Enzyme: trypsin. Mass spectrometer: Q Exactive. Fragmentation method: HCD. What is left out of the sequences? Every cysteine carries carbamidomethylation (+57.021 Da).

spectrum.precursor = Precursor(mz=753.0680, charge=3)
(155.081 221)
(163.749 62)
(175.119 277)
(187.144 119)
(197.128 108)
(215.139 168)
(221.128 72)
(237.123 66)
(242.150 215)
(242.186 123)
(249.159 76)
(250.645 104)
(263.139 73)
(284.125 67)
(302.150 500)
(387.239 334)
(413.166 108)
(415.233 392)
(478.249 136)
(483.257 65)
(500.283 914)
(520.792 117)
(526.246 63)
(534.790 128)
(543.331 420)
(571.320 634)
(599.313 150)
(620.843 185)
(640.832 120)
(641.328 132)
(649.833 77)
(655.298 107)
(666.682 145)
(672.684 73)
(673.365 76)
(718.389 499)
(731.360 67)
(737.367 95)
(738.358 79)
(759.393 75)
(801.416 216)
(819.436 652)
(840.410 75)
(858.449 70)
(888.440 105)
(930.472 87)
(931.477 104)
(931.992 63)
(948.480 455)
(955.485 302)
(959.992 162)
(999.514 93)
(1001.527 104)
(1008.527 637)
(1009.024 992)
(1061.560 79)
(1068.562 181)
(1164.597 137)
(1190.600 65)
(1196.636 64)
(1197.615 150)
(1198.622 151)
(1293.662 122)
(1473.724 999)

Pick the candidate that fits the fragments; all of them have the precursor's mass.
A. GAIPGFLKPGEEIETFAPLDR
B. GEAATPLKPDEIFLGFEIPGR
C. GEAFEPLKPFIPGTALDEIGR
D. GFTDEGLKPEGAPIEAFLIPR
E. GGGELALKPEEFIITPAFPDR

Answer: A
Compare the matched b and y ions: 16 for A, 3 for B, 3 for C, 1 for D and 1 for E.

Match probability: 99%
Peak assignments: 155.081 PG internal; 175.119 y1; 242.150 b3; 242.186 LK internal; 250.645 y4++; 284.125 PGE internal; 302.150 PGF internal; 413.166 PGEE internal; 415.233 IPGF internal; 483.257 y4-NH3; 500.283 y4; 543.331 PGFLK internal; 571.320 y5; 672.684 y18+++; 718.389 y6; 737.367 y13++; 801.416 y14++; 819.436 y7; 930.472 y8-H2O; 948.480 y8; 959.992 y17++; 999.514 y18-H2O++; 1008.527 y18++; 1009.024 y18++ isotope; 1061.560 y9; 1190.600 y10; 1196.636 b12; 1473.724 y13